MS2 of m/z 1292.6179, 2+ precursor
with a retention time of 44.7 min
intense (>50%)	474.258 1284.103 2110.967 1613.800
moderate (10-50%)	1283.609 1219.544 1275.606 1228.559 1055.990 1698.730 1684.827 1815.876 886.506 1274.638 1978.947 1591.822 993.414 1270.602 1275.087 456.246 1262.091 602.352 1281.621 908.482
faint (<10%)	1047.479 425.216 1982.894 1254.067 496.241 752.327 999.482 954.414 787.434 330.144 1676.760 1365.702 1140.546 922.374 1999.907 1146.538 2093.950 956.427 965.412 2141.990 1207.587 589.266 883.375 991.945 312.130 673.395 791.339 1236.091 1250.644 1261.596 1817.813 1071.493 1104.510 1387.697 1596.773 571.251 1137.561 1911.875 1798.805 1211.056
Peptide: NGGTLYYMAPEHLNDVNAKPTEK plus a sodium ion in place of a proton (+21.982 Da), site not determined
Probability: 90%
Other possibilities: -
From protein: Receptor-interacting serine/threonine-protein kinase 1 (RIPK1, Q13546)
Ions assigned: 474.258 = y4, 1284.103 = prec-NH3^2, 2110.967 = b19, 1613.800 = y14, 1283.609 = prec-H2O^2, 1219.544 = b22^2, 1055.990 = b19^2, 1698.730 = b15, 1684.827 = y15, 1815.876 = y16, 886.506 = y8, 1978.947 = y17, 456.246 = y4-H2O, 602.352 = y5, 1047.479 = b19-NH3^2, 425.216 = b5-H2O, 1982.894 = b18, 752.327 = b7-NH3, 954.414 = b9-NH3, 787.434 = y7, 330.144 = b4, 1146.538 = b21-NH3^2, 2093.950 = b19-NH3, 956.427 = b17^2, 2141.990 = y18, 589.266 = b6-NH3, 883.375 = b8-NH3, 991.945 = b18^2, 312.130 = b4-H2O, 673.395 = y6, 1250.644 = y11, 1071.493 = y18^2, 1104.510 = b20^2, 1387.697 = y12, 1596.773 = y14-NH3, 1137.561 = y10, 1911.875 = b17, 1211.056 = b22-NH3^2

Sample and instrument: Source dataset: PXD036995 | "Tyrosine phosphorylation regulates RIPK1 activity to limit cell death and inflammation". Organism: Homo sapiens. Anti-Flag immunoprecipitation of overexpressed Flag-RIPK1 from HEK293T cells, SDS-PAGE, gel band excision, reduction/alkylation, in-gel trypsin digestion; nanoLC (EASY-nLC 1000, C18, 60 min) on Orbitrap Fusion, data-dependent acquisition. Proteolytic enzyme: trypsin. The fragmentation method was HCD, and the measurements were made on Orbitrap Fusion.